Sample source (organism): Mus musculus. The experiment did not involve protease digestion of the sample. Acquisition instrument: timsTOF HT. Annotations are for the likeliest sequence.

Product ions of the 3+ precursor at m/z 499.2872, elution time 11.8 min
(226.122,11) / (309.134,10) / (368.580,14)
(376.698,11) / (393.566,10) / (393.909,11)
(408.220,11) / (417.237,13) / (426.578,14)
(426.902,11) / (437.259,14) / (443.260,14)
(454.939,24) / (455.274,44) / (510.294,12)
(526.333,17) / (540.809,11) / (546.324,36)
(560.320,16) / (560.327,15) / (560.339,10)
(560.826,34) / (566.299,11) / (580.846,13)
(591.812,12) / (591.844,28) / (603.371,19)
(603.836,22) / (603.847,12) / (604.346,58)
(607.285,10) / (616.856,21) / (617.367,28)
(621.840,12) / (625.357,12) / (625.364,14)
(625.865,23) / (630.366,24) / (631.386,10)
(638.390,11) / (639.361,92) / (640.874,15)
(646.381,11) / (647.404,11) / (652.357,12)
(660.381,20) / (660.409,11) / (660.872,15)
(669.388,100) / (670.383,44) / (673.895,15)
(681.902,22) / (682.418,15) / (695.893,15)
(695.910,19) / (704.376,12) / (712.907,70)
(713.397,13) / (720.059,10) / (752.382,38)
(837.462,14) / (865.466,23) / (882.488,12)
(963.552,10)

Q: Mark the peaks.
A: 631.386 is y6 | 640.874 is y12^2+ | 669.388 is y13^2+ | 712.907 is y14^2+ | 752.382 is b8 | 376.698 is b8^2+ | 865.466 is b9 | 639.361 is b13^2+ | 695.893 is b14^2+ | 660.381 is y13-H2O^2+ | 660.872 is y13-NH3^2+ | 704.376 is y14-NH3^2+

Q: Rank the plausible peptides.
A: ASGVGRSHIKNGLLS
Assignment confidence: 99%

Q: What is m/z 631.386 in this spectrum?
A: The peak at m/z 631.386 is y6: the last 6 residues (KNGLLS), charge 1+.